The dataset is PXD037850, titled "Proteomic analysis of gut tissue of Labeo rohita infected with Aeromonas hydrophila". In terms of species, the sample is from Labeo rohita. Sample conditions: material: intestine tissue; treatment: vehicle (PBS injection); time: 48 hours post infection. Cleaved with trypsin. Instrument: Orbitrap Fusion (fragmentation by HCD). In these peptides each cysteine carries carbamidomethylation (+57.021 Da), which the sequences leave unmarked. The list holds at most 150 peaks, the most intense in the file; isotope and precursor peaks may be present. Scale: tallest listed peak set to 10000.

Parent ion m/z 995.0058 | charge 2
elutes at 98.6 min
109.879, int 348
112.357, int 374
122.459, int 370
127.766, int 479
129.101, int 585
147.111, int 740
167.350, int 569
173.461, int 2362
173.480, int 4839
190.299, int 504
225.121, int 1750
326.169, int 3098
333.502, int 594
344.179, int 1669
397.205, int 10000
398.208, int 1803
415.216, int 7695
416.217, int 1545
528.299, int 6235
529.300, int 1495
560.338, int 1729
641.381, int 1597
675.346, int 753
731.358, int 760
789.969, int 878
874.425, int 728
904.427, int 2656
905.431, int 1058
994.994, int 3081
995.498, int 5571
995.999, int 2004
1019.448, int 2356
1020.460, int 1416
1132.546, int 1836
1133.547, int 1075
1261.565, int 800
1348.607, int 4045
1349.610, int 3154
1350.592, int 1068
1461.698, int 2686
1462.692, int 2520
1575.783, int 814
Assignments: [(147.111, "y1 +K"), (560.338, "y5"), (904.427, "y9"), (1019.448, "y10 +D"), (1132.546, "y11 +I"), (1261.565, "y12 +E"), (1348.607, "y13 +S"), (1461.698, "y14 +L"), (731.358, "y14++"), (344.179, "b3 +(ac)-SLT"), (415.216, "b4 +A"), (528.299, "b5 +I"), (641.381, "b6 +L"), (129.101, "y1-H2O"), (225.121, "b2-H2O"), (326.169, "b3-H2O"), (397.205, "b4-H2O"), (994.994, "parent++"), (398.208, "b4-H2O isotope"), (416.217, "b4 isotope"), (529.300, "b5 isotope"), (905.431, "y9 isotope"), (995.498, "parent++ isotope"), (995.999, "parent++ 2nd isotope"), (1020.460, "y10 isotope"), (1133.547, "y11 isotope"), (1349.610, "y13 isotope"), (1462.692, "y14 isotope")]
Candidate peptides: {"(ac)-SLTAILSEIDGGDDKGVEK": "high, 99%"}
PTMs: acetylation on the N-terminus; Formula: C84H141N21O34; Theoretical neutral mass: 1987.9950 Da; Precursor error: +1.0 ppm; Matched intensity: 84%; Protein match: Synembryn (ROHU_026461, A0A498MMS1); Protein positions: 2-20; Neutral mass: 1987.997 Da